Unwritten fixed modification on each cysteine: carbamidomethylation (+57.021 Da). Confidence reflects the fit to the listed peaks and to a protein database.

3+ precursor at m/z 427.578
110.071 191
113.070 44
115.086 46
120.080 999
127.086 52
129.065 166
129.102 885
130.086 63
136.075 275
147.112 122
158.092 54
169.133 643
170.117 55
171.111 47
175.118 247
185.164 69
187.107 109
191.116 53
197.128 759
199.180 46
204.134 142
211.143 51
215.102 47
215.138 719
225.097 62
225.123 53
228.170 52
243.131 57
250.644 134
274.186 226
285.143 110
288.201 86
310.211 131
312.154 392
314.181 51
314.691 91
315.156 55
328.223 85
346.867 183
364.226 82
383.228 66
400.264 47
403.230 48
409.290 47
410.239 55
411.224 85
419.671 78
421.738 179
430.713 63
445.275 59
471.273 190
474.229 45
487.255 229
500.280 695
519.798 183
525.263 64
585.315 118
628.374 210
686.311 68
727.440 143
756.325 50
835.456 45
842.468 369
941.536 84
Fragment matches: 158.092 = y1-NH3+, 175.118 = y1+, 215.138 = a2+, 225.123 = b2-H2O+, 243.131 = b2+, 250.644 = y4++, 274.186 = y2+, 310.211 = int IPV, 312.154 = int PVD, 314.691 = y5++, 346.867 = y9+++, 364.226 = y6++, 403.230 = y3+, 411.224 = int PVDV, 421.738 = y7++, 471.273 = y8++, 500.280 = y4+, 519.798 = y9++, 628.374 = y5+, 727.440 = y6+, 842.468 = y7+, 941.536 = y8+
Candidate sequences:
1. EIPVDVKPEVR | high, 99%
Molecular formula: C57H97N15O18
Calculated mass: 1279.7136 Da
Share of listed intensity explained: 42%
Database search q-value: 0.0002
Order taken from the database: E1-I2

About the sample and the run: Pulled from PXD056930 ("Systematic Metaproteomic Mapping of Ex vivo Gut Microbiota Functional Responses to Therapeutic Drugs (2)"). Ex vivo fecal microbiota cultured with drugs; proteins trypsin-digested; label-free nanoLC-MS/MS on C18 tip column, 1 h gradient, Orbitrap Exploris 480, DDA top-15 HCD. Digestion enzyme: trypsin. Spectra were acquired by HCD fragmentation; the instrument was Orbitrap Exploris 480.